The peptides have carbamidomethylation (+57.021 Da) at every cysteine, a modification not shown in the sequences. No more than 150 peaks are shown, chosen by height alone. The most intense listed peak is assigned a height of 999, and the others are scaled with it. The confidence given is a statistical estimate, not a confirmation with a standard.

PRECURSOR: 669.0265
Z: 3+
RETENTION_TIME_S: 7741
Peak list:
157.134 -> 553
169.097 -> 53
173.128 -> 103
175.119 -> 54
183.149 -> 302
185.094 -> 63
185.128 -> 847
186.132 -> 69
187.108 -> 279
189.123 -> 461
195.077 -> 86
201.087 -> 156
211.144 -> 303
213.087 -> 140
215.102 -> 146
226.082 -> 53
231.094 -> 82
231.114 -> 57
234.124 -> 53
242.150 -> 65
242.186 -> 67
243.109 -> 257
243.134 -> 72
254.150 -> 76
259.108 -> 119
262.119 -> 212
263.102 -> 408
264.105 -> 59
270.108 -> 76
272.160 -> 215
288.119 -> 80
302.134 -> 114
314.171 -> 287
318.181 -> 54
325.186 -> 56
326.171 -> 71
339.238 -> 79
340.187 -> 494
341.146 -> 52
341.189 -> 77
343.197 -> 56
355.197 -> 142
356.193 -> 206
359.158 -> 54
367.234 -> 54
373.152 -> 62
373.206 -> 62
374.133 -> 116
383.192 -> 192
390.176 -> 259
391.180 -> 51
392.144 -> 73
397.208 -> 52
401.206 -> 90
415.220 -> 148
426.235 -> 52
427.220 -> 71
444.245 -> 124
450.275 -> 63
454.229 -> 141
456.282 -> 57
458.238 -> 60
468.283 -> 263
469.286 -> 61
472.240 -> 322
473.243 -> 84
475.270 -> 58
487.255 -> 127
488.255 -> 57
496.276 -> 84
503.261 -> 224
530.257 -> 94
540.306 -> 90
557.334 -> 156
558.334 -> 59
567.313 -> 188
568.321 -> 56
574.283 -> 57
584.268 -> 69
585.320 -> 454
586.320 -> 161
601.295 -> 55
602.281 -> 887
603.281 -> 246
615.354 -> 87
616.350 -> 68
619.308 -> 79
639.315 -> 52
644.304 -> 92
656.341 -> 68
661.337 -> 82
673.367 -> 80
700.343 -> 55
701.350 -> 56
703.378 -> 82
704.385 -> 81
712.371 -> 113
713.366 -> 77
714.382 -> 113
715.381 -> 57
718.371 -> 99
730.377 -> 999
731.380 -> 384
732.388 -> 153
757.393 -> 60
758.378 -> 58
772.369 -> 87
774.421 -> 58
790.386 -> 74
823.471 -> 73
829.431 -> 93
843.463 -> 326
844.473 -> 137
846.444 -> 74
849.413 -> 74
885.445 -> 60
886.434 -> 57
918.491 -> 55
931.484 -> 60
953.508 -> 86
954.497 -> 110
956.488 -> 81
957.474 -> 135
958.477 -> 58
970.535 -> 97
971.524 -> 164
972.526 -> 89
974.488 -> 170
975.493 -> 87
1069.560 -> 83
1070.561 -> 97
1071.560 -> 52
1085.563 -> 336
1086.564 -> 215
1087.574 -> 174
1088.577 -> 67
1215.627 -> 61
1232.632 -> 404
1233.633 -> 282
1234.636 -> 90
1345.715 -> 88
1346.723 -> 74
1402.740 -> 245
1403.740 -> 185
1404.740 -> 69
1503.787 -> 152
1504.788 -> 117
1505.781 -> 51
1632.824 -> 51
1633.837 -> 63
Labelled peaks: 157.13 (a2), 185.13 (b2), 186.13 (b2 isotope), 189.12 (y2), 254.15 (int. TGL-18), 270.11 (int. ETG-18), 272.16 (int. TGL), 288.12 (int. ETG), 302.13 (int. AET), 314.17 (b3), 318.18 (int. GLF), 339.24 (int. IKP), 340.19 (int. PLE), 341.19 (int. PLE isotope), 356.19 (int. NQI), 359.16 (int. AETG), 374.13 (int. EFD-18), 390.18 (int. FNQ), 391.18 (int. FNQ isotope), 392.14 (int. EFD), 397.21 (b4-18), 401.21 (int. ETGL), 415.22 (b4), 444.25 (a5), 454.23 (b5-18), 468.28 (int. KPLE), 469.29 (int. KPLE isotope), 472.24 (b5), 473.24 (b5 isotope), 487.26 (int. PLEF), 488.26 (int. PLEF isotope), 503.26 (int. LFNQ), 557.33 (a6), 558.33 (a6 isotope), 567.31 (b6-18), 568.32 (b6-18 isotope), 585.32 (b6), 586.32 (b6 isotope), 602.28 (int. PLEFD), 603.28 (int. PLEFD isotope), 701.35 (int. PLEFDV), 714.38 (b7-18), 715.38 (b7-18 isotope), 790.39 (y7), 846.44 (b8), 918.49 (y8), 956.49 (b9-18), 957.47 (b9-17), 958.48 (b9-17 isotope), 974.49 (b9), 975.49 (b9 isotope), 1069.56 (b10-18), 1070.56 (b10-17), 1071.56 (b10-17 isotope), 1402.74 (y12-18), 1403.74 (y12-18 isotope), 1404.74 (y12-18 2nd isotope)
Candidates, best first:
* LAETGLFNQIKPLEFDVA, probability 99%
PTMs: none
Formula: C93H145N21O28
Calculated mass: 2004.0568 Da
Error: +0.4 ppm
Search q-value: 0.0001
From protein: D-3-phosphoglycerate dehydrogenase (serA, Q5LN57)
Location: 514-531

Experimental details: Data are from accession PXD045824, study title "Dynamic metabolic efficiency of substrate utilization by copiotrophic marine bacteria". Organisms in this study: Alteromonas macleodii and Ruegeria pomeroyi DSS-3. Conditions of this sample: strain: DSS-3; material: cells; medium: acetate. Digestion enzyme: trypsin. Acquisition instrument: Orbitrap Fusion.